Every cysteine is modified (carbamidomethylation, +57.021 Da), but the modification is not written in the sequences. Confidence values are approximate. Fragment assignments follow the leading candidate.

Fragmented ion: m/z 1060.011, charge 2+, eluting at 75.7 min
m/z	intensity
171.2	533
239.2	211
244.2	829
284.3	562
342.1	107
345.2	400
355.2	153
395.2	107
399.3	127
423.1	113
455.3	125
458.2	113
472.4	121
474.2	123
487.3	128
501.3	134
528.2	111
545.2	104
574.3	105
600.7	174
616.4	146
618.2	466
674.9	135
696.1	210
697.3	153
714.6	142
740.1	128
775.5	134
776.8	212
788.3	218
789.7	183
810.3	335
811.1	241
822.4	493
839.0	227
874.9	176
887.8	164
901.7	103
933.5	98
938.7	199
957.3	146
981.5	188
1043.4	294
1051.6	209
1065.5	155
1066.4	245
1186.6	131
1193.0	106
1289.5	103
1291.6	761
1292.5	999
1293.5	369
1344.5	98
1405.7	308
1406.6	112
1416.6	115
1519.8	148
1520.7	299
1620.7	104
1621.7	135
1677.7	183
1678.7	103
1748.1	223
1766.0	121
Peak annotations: 244.2 (y2) | 345.2 (y3) | 458.2 (y4) | 618.2 (y5) | 822.4 (y7) | 1065.5 (y9) | 1291.6 (y11) | 1405.7 (y12) | 1519.8 (y13) | 1620.7 (y14) | 1677.7 (y15) | 171.2 (b2) | 284.3 (b3) | 355.2 (b4) | 714.6 (b8) | 933.5 (y8-H2O) | 697.3 (b8-NH3) | 810.3 (b9-H2O) | 1406.6 (y12 isotope) | 1678.7 (y15 isotope)
Likeliest peptide: AVLASGTNNPENEGFCLTPK - 99%
Modifications: only the fixed ones
Matched intensity: 43%
Species: Danio rerio
Observed mass: 2118.007 Da
Order taken from the database: A1-V2, P10-E11, N12-E13, G14-F15, P19-K20

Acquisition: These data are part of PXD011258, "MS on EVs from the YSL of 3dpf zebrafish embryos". Species sampled: Danio rerio. The study characterises extracellular vesicles (exosomes) in zebrafish using CD63-pHluorin as a marker. EVs from cultured zebrafish fibroblasts were profiled first. Then EVs from dissociated 3 dpf embryos expressing CD63-pHluorin in the yolk syncytial layer were enriched by GFP-trap and compared with a background pull-down from non-expressing control embryos. Experimental condition: material: extracellular vesicles. The digesting enzyme was trypsin. Setup: LTQ Orbitrap, HCD. The fragment scans are low resolution (about ±0.5 m/z).